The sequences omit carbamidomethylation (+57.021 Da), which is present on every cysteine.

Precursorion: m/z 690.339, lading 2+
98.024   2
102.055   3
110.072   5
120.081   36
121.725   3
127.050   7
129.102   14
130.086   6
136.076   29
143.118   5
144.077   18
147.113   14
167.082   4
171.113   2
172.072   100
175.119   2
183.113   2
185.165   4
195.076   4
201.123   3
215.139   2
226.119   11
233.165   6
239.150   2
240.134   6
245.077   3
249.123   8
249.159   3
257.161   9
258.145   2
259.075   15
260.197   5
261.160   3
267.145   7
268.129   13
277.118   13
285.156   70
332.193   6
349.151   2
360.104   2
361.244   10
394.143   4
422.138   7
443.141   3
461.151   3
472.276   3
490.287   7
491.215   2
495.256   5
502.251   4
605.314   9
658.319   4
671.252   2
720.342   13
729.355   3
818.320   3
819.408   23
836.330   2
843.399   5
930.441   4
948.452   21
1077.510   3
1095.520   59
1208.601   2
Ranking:
- NGIFEVDDETLK 99%
Modifications: none
Chemical formula: C60H94N14O23
Species: Thermoclostridium stercorarium
Precursor neutral mass: 1378.663 Da
Peak identities: b2 172.072 | b3 285.156 | y9 1095.520 | F immonium 120.081 | y7 819.408 | y8 948.452 | a2 144.077 | y1-H2O 129.102 | y1 147.113 | y6 720.342 | b3-NH3 268.129 | int FE 277.118 | y3 361.244 | a3 257.161 | y5 605.314 | int FE-CO 249.123 | y4 490.287 | b3-H2O 267.145 | y1-NH3 130.086 | int IF-CO 233.165 | y2 260.197 | int GI-CO 143.118 | y8-H2O 930.441 | int DE 245.077 | E immonium 102.055 | int IF 261.160 | y9-H2O 1077.510 | y4-H2O 472.276 | int DDET 461.151 | int GI 171.113 | int TL 215.139 | y10 1208.601 | int DDE 360.104 | int FEVD 491.215

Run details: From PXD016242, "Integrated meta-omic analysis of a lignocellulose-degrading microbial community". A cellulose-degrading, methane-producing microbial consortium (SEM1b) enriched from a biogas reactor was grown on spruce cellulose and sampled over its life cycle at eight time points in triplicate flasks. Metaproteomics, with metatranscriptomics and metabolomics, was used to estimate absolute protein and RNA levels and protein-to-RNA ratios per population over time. Recorded for this sample: organism: SEM1b microbial consortium (Ruminiclostridium thermocellum, Coprothermobacter proteolyticus, Methanothermobacter thermautotrophicus and others); material: cells from culture; medium: spruce cellulose medium; time: 23 h. Enzymatic digestion was performed using trypsin. The instrument in this experiment was Q Exactive; ions were fragmented by HCD.